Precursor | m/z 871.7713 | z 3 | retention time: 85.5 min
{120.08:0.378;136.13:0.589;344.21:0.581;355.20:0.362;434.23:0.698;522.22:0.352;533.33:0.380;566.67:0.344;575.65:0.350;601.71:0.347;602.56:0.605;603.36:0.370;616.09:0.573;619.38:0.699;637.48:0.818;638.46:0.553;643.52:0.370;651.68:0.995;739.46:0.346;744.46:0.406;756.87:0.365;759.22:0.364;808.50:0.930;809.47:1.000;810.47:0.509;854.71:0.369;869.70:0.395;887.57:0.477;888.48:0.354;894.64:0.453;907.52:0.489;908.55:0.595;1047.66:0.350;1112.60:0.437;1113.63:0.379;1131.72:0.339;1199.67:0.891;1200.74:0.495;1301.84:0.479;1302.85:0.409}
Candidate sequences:
  VGYNPEKVPFVAISGFVGDN(deam)M(ox)VEK | 85%
  something unlisted | 15%
Molecular formula: C119H181N27O37S | Precursor error: +3.4 ppm | Backbone bonds with an ion: 10 of 23 | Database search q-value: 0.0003 | Protein match: Elongation factor 1-alpha (TGME49_286420, A0A125YKL3) | Residues: 179-202 | Species: Toxoplasma gondii
Ions assigned: y7+ at 809.47, b12++ at 651.68, y11+ at 1199.67, y5+ at 637.48, b4+ at 434.23, y8+ at 908.55, imm(Y) at 136.13, b11++ at 616.09, y7+ M+1 at 810.47, y11+ M+1 at 1200.74, b12+ at 1301.84, b8+ at 887.57, y10+ at 1112.60, b12+ M+1 at 1302.85, y10+ M+1 at 1113.63, imm(F) at 120.08, b10++ at 566.67, b10+ at 1131.72

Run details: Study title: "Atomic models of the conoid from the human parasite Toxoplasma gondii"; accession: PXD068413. The analysed material came from Toxoplasma gondii. The protease used was trypsin. The experiment used Orbitrap Eclipse as its mass spectrometer. Low-resolution MS/MS; allow 0.5 m/z on fragment masses.